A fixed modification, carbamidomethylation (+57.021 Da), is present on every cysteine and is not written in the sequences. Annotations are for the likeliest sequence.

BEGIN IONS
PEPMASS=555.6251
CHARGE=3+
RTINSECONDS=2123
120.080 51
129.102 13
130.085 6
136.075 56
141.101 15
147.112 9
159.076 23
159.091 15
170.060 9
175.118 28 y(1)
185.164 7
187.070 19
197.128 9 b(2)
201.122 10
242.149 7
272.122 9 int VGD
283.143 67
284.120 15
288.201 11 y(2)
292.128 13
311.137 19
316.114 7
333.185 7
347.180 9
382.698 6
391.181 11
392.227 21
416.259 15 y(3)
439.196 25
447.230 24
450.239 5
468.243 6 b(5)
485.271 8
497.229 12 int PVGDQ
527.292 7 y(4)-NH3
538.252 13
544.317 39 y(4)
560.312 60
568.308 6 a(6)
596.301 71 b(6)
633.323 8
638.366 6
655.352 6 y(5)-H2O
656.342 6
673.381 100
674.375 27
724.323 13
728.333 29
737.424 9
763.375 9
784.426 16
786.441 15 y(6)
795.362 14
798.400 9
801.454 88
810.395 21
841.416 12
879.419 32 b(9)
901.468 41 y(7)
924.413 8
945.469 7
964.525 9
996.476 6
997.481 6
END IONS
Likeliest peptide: VPVGDQPADIEQQIR
Conf.: secure
PTMs: none
Chemical formula: C71H117N21O25
Calculated mass: 1663.8529 Da
Error: +0.3 ppm
Bond coverage: 9 of 14
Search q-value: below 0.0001
Protein: Dynamin (dyn-1, P39055)
Position in protein: 145-159
Protein's organism: Caenorhabditis elegans
Observed mass: 1663.853 Da

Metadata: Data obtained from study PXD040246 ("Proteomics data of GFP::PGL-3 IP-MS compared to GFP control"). The biological material was derived from Caenorhabditis elegans. Peptides were generated by digestion with trypsin. How were the spectra acquired? On Orbitrap Exploris 480, using HCD.